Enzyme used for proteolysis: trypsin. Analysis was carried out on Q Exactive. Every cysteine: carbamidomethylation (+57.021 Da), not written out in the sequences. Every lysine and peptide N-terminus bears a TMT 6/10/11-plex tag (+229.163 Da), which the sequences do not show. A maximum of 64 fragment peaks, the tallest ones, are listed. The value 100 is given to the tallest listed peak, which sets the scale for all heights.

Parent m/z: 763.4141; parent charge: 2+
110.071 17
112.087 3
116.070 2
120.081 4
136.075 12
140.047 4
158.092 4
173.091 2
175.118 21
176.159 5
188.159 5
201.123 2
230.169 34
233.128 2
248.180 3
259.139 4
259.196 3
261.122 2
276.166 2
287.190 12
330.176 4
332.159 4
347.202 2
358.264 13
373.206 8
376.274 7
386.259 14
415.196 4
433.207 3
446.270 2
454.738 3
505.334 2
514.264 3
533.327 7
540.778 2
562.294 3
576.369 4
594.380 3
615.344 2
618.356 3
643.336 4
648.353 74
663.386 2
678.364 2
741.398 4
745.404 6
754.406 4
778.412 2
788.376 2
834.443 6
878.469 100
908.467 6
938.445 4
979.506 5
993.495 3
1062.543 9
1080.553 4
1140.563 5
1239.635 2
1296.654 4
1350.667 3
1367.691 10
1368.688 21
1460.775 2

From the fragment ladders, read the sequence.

Precursor at m/z 763.4141 and 2+, hence neutral mass 1524.814 Da.

The y series goes from the C-terminus, and its starting value is water plus a proton (19.018):
y1 175.118: +156.100 = R
y2 276.166: +101.048 = T
y3 347.202: +71.036 = A
y4 446.270: +99.068 = V
y6 618.356: +172.086 = a gap, perhaps A + T
y8 878.469: +260.113 = a gap, perhaps L/I + M(+15.99), or P + Y
y9 993.495: +115.026 = D
y10 1140.563: +147.068 = F
y11 1239.635: +99.072 = V
What is left from the last y ion to MH+: 286.19 = G with the terminal +229.16

In the b series, reading runs from the N-terminus and begins at a proton (1.007):
b1 287.190: +286.183 = G with the terminal +229.16
b2 386.259: +99.069 = V
b3 533.327: +147.068 = F
b4 648.353: +115.026 = D
b5 745.404: +97.051 = P
b6 908.467: +163.063 = Y
b7 979.506: +71.039 = A
b8 1080.553: +101.047 = T

Result: GVFDPYATVATR, 1524.814 Da (calculated).

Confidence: high
Labelled peaks: y8 at 878.469, b4 at 648.353, whole tag at 230.169, y1 at 175.118, b2 at 386.259, a2 at 358.264, b1 at 287.190, imm Y at 136.075, b8-H2O at 1062.543, internal TVAT at 373.206, b3 at 533.327, b6 at 908.467, b5 at 745.404, b7 at 979.506, y10 at 1140.563, b8 at 1080.553, imm F at 120.081, y1-NH3 at 158.092, y2-NH3 at 259.139, prec-H2O²⁺ at 754.406, y3-NH3 at 330.176, internal PYA at 332.159, y9 at 993.495, internal PYAT at 433.207, imm R-NH3 at 112.087, a1 at 259.196, y6 at 618.356, a3 at 505.334, internal AT at 173.091, y3 at 347.202, internal PY at 261.122, internal PY-CO at 233.128, y4 at 446.270, y2 at 276.166, internal TV at 201.123, y11 at 1239.635